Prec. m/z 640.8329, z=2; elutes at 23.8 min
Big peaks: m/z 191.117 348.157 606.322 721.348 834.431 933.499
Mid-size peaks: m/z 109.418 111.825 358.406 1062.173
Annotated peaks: y6 = 606.322, y7 = 721.348, y8 = 834.431, y9 = 933.499, b3 = 348.157, a2 = 191.117
Potential peptides: {"AFEVIDGSSLSR": 0.90}
PTMs: none; Elemental formula: C55H89N15O20; Calculated mass: 1279.6408 Da; Mass error: +8.1 ppm; Matched intensity: 73%; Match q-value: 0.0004; From protein: D-alanine--D-alanine ligase (ddl, A0A4P9CAF5); Location: 440-451; Species: Eubacterium maltosivorans; Precursor neutral mass: 1279.651 Da; Order not shown by the fragments: A1-E3, G7-R12

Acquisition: Source organism: Eubacterium maltosivorans. The sample: material: cells; medium: basal medium with 2.5 g/L peptone and 2.5 g/L yeast extract; treatment: betaine; dose: 20 mM; time: late exponential phase. Protease: trypsin. The instrument was Orbitrap Exploris 480, and the fragmentation method was HCD.